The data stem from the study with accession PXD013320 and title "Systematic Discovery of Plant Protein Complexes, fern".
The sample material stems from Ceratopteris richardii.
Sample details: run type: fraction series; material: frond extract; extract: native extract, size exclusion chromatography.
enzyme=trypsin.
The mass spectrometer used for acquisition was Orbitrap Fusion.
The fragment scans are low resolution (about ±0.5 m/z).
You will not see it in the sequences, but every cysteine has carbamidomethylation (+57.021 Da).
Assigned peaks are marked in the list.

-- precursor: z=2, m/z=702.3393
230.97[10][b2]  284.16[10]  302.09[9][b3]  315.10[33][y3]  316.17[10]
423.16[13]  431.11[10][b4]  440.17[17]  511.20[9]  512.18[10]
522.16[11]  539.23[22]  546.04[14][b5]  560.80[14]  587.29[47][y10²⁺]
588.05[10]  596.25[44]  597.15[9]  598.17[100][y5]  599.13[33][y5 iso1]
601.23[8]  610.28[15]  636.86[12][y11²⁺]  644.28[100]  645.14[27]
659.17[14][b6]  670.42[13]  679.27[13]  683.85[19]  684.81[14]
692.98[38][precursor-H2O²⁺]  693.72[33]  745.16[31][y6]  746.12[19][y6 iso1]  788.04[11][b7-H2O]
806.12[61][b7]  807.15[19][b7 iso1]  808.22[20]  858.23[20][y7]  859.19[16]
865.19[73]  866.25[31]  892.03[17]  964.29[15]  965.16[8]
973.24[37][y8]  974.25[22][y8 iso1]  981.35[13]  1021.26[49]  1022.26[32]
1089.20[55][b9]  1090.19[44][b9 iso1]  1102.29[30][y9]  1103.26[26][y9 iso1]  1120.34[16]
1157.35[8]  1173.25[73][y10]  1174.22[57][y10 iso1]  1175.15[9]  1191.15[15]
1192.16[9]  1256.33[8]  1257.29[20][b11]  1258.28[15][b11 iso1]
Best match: MVAEDLM[+15.9949]PWPAK, probability 99%
Elemental formula: C63H98N14O18S2 | Calculated mass: 1402.6625 Da | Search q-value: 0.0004 | Source protein: UTP--glucose-1-phosphate uridylyltransferase (KP509_39G026800, A0A8T2PZY5) | Residues: 173-184 | Order taken from the database: P8-W9, P10-A11